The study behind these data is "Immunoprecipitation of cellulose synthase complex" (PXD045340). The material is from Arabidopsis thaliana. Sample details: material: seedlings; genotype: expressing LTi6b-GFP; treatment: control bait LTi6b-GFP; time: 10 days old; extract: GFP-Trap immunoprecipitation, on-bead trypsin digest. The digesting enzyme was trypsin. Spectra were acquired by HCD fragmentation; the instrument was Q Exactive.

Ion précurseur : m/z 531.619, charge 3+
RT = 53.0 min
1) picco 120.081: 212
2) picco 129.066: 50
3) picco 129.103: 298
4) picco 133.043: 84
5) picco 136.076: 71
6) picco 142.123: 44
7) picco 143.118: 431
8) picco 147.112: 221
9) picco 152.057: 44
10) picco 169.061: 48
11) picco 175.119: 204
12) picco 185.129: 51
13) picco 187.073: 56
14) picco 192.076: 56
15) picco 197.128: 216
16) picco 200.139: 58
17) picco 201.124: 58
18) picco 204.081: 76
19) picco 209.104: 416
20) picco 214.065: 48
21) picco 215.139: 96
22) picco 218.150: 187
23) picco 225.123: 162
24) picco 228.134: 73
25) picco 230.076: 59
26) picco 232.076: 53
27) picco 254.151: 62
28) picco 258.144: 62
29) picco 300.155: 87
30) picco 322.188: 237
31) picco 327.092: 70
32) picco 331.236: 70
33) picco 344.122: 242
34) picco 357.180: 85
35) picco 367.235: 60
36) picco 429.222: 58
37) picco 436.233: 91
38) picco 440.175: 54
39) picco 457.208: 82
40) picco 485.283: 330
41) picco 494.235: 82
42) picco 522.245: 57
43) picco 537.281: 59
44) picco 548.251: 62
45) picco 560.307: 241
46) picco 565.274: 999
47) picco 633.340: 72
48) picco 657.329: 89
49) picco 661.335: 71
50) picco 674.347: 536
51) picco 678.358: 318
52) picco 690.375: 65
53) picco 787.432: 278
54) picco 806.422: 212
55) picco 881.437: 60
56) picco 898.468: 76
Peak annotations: 147.112 -> y1+; 218.150 -> y2+; 331.236 -> y3+; 560.307 -> y6+; 674.347 -> y7+; 787.432 -> y8+; 209.104 -> b2+; 322.188 -> b3+; 436.233 -> b4+; 565.274 -> b5+; 678.358 -> b6+; 806.422 -> b7+; 129.103 -> y1-H2O+; 200.139 -> y2-H2O+; 201.124 -> y2-NH3+; 898.468 -> y9-NH3+; 548.251 -> b5-NH3+; 661.335 -> b6-NH3+; 537.281 -> a5+; 185.129 -> internal IA; 228.134 -> internal LN; 230.076 -> internal GGD; 300.155 -> internal DIA; 344.122 -> internal NGGD; 357.180 -> internal LNE; 494.235 -> internal HLNE
Best hit: AHLNEIQINGGDIAK
Certainty: secure
Formula: C68H113N21O23
Calculated mass: 1591.8318 Da
Cleavages seen: 11 of 14
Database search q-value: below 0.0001
Order not shown by the fragments: A1-H2, G10-D12